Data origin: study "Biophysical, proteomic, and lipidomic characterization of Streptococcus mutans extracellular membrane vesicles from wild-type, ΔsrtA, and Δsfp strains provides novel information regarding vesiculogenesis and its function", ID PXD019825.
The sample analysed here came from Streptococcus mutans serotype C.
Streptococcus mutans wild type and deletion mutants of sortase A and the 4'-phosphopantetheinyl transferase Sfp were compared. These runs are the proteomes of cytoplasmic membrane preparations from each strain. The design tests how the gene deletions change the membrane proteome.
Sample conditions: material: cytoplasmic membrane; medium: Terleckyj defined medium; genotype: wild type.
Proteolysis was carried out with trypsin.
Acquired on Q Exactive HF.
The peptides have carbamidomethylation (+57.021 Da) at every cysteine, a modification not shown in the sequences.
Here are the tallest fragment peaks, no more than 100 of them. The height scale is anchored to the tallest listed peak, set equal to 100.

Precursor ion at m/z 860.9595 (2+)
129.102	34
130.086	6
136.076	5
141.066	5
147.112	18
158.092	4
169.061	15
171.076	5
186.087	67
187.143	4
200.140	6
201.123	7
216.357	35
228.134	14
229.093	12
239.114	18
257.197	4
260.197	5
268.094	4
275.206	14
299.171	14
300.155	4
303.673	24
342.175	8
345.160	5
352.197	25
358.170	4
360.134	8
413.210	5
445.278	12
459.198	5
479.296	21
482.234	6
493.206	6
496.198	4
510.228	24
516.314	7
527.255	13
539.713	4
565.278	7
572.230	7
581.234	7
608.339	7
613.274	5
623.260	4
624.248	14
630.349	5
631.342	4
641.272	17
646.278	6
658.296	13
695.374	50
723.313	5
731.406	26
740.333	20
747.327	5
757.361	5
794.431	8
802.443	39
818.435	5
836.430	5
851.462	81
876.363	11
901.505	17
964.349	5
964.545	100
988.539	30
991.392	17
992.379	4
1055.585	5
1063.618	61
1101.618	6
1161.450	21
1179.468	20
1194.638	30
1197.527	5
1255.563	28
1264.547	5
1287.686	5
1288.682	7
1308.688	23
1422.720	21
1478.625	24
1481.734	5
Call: ANLNNMVIGVSEGFKK 99%
Mods: none
Elemental formula: C75H125N21O23S
Precursor error: +3.9 ppm
From protein: Large ribosomal subunit protein uL6 (rplF, Q8DS28)
Residues: 70-85
Observed mass: 1719.904 Da
Fragment matches:
ion	m/z
y1	147.112
y2	275.206
y4	479.296
y5	608.339
y6	695.374
y7	794.431
y8	851.462
y9	964.545
y10	1063.618
y11	1194.638
y12	1308.688
y13	1422.720
b2	186.087
b3	299.171
b4	413.210
b5	527.255
b6	658.296
b7	757.361
y1-H2O	129.102
y1-NH3	130.086
y2-H2O	257.197
b2-NH3	169.061
b5-NH3	510.228
b6-NH3	641.272
b7-NH3	740.333
a2	158.092
internal NL-CO	200.140
internal NL	228.134
internal NN	229.093
internal NLN	342.175
internal NMV	345.160
internal NNM	360.134
internal NNMV	459.198